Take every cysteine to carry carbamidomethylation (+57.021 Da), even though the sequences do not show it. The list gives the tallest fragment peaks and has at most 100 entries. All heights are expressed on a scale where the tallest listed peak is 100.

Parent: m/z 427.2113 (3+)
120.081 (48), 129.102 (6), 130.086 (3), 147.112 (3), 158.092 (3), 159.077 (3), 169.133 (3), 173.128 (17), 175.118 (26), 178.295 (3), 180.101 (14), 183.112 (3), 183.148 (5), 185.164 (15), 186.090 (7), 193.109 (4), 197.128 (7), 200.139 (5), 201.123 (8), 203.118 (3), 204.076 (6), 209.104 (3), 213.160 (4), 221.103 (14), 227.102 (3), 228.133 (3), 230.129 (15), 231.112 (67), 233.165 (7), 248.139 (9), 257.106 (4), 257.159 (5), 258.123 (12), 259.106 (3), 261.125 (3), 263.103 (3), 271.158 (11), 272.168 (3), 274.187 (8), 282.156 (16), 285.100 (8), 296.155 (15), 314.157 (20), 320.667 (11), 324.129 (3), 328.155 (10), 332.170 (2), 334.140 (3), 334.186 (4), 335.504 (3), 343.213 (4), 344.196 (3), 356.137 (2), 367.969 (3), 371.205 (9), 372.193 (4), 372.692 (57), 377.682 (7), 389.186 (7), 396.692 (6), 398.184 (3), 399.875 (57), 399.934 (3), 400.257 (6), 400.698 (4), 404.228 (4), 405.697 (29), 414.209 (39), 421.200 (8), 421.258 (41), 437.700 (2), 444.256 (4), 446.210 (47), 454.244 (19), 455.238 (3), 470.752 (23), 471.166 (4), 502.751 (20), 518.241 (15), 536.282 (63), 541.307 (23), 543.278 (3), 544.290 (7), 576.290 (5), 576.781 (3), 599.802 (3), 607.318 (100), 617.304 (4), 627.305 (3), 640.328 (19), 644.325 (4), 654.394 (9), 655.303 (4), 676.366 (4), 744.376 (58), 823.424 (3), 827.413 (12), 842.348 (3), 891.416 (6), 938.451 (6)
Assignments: 175.118 y1, 274.187 y2, 421.258 y3, 536.282 y4, 607.318 y5, 744.376 y6, 372.692 y6++, 891.416 y7, 446.210 y7++, 502.751 y8++, 335.504 y8+++, 576.290 y9++, 158.092 y1-NH3, 257.159 y2-NH3, 404.228 y3-NH3, 827.413 y7-CH4SO, 414.209 y7-CH4SO++, 437.700 y7-NH3++, 470.752 y8-CH4SO++, 544.290 y9-CH4SO++, 258.123 b2-H2O, 259.106 b2-NH3, 371.205 b3-H2O, 372.193 b3-NH3, 518.241 b4-H2O, 655.303 b5-H2O, 328.155 b5-H2O++, 842.348 b7-NH3, 248.139 a2, 209.104 internal HA, 257.106 internal M[Oxidation]H-CO, 261.125 internal IM[Oxidation], 263.103 internal DF, 285.100 internal M[Oxidation]H, 324.129 internal HAD, 334.140 internal ADF, 356.137 internal M[Oxidation]HA, 398.184 internal IM[Oxidation]H, 471.166 internal M[Oxidation]HAD, 120.081 imm F
Possible peptides: {"QFIM[Oxidation]HADFVR": "99%"}
PTMs: oxidation on M4
Mass error: -4.6 ppm
Bonds covered: 9 of 9

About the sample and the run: The protease here was trypsin. Fragment spectra were generated by HCD and measured on LTQ Orbitrap Elite.